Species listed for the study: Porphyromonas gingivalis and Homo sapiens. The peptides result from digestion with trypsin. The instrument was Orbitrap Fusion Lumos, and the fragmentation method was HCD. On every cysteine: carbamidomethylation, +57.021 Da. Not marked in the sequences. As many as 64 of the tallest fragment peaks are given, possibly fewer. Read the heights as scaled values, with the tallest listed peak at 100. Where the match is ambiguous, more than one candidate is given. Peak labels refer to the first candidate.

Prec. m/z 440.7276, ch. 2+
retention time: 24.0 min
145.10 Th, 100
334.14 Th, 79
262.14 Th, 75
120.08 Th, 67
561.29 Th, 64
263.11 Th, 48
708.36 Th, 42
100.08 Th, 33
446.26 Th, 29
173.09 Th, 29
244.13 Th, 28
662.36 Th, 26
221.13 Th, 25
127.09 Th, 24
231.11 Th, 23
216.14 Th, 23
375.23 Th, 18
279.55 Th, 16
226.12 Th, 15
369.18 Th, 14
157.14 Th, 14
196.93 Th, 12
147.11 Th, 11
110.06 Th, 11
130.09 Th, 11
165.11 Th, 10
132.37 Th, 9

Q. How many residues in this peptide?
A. 8 amino acid residues.

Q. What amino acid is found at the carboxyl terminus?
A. K, lysine.

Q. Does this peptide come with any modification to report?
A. Yes, report formylation on S7.

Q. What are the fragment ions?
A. 147.11 is y1, 262.14 is y2, 375.23 is y3, 446.26 is y4, 561.29 is y5, 708.36 is y6, 173.09 is b2, 130.09 is y1-NH3, 244.13 is y2-H2O, 145.10 is a2, 263.11 is FD internal, 334.14 is FDA internal, 120.08 is imm(F)

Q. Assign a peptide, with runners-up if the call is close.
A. ATFDAIS[Formyl]K 90%

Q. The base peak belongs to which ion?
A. mz=145.10; ion=a2; description=the first 2 residues (AT), charge 1+, minus CO